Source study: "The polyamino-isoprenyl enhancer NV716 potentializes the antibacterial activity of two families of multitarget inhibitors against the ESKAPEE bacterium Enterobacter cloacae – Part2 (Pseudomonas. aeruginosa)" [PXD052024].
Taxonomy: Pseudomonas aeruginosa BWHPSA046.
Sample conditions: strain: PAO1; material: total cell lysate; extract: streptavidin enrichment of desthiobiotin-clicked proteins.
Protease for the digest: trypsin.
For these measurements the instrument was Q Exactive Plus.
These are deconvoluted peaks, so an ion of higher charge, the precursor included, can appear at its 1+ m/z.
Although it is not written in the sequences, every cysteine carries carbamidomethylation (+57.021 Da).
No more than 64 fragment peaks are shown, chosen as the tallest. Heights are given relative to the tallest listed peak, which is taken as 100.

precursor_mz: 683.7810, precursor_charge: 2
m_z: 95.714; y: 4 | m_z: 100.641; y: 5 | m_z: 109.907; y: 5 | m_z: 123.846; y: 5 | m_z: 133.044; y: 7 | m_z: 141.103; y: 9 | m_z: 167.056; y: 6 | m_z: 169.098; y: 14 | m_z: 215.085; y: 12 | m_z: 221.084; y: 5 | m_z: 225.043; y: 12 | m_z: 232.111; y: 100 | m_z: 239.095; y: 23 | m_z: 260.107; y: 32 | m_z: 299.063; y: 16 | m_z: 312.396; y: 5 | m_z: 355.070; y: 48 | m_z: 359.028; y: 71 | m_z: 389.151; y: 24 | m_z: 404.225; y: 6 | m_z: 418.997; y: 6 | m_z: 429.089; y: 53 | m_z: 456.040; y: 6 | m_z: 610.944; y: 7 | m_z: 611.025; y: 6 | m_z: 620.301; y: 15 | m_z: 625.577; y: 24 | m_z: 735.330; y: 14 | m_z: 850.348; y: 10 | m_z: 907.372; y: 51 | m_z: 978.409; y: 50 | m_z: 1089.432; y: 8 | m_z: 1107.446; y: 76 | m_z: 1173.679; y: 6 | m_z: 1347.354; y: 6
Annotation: {"404.225": "y3", "620.301": "y5", "735.330": "y6", "850.348": "y7", "907.372": "y8", "978.409": "y9", "1107.446": "y10", "260.107": "b2", "389.151": "b3", "1089.432": "y10-H2O", "133.044": "a1", "232.111": "a2"}
Best candidate: CVEAGDDSEQTR (prob. 0.99)
Order not fixed by the main ion series: C1-V2, S8-E9, Q10-R12